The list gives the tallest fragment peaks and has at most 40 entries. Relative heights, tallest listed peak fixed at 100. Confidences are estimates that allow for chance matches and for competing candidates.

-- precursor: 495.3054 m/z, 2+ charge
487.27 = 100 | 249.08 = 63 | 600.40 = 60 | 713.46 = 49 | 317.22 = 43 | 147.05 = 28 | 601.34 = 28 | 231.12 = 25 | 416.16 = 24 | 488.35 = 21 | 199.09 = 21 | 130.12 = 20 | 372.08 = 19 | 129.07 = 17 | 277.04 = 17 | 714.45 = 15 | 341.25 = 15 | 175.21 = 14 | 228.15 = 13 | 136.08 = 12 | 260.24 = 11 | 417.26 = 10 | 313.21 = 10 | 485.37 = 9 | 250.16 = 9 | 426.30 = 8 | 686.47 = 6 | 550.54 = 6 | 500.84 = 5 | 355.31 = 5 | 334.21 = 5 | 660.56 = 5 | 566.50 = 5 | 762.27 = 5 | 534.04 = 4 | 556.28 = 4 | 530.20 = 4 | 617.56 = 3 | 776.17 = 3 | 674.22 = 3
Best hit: EFLIAVGLK
Probability: 99%
Mods: none
Elemental formula: C48H80N10O12
Monoisotopic mass: 988.5957 Da
Explained intensity: 72%
Bond coverage: 7 of 8
Fragment ions: y5 at 487.27; a2 at 249.08; y6 at 600.40; y7 at 713.46; y3 at 317.22; y1 at 147.05; y6 isotope at 601.34; y4 at 416.16; y5 isotope at 488.35; y1-17 at 130.12; b3-18 at 372.08; y1-18 at 129.07; b2 at 277.04; y7 isotope at 714.45; y2 at 260.24; b5-18 at 556.28

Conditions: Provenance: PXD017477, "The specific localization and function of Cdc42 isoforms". The sample analysed here came from Homo sapiens. Experimental condition: strain: HEK; material: cell lysate; extract: GFP-Trap immunoprecipitation, on-bead trypsin/LysC digest; time: 2 days after transfection. The enzyme used for digestion was trypsin. Acquired on Orbitrap Fusion with HCD. The fragment scans are low resolution (about ±0.5 m/z).